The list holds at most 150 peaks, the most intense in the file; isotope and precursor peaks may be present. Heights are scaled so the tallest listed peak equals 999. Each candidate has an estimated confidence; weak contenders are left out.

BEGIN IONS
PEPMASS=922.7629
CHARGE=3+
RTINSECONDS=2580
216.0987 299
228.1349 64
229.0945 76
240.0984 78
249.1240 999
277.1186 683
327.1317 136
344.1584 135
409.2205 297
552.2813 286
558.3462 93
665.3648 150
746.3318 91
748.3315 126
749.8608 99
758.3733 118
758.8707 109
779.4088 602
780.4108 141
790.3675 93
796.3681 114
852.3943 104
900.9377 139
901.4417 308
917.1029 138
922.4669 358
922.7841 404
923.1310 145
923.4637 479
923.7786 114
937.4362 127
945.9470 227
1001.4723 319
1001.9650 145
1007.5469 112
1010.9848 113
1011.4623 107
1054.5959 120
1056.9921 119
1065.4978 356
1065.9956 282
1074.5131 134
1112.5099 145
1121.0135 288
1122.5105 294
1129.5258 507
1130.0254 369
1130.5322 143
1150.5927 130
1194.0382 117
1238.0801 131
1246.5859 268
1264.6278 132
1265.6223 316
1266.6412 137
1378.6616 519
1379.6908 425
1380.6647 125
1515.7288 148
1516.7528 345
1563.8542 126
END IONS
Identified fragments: SQ internal 216.0987 | NI internal 228.1349 | NN internal 229.0945 | a2 249.1240 | b2 277.1186 | SQQ internal 344.1584 | y3 409.2205 | y4 552.2813 | y5 665.3648 | b6 748.3315 | y13-NH3++ 749.8608 | y13++ 758.3733 | y13++ isotope 758.8707 | y6 779.4088 | y6 isotope 780.4108 | parent-NH3+++ 917.1029 | y16-NH3++ 937.4362 | y16++ 945.9470 | y17-NH3++ 1001.4723 | y17-NH3++ isotope 1001.9650 | y18-NH3++ 1065.4978 | y18-NH3++ isotope 1065.9956 | y19-NH3++ 1129.5258 | y19-NH3++ isotope 1130.0254 | y19-NH3++ 2nd isotope 1130.5322 | y10 1150.5927 | y11 1264.6278 | y12 1378.6616 | y13 1515.7288
Plausible peptides: {"FESQQQQNNFHNNGSNINLE[Methyl]SFR": "90%"}
Mods: methylation on E20; Molecular formula: C117H172N38O41; Calculated monoisotopic mass: 2765.2542 Da; Mass error: +4.6 ppm; Intensity explained: 56%; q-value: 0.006; Protein match: PH domain-containing protein DDB_G0275795 (DDB_G0275795, Q1ZXL0); Observed mass: 2765.267 Da; Residues whose order the peaks leave open: F1-E2, S3-Q6, N8-F10, G14-I17, S21-R23

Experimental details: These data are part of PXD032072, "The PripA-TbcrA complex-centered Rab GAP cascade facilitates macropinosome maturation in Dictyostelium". Sample species: Dictyostelium discoideum. Proteins were subjected to digestion with trypsin. These are HCD spectra acquired on Q Exactive.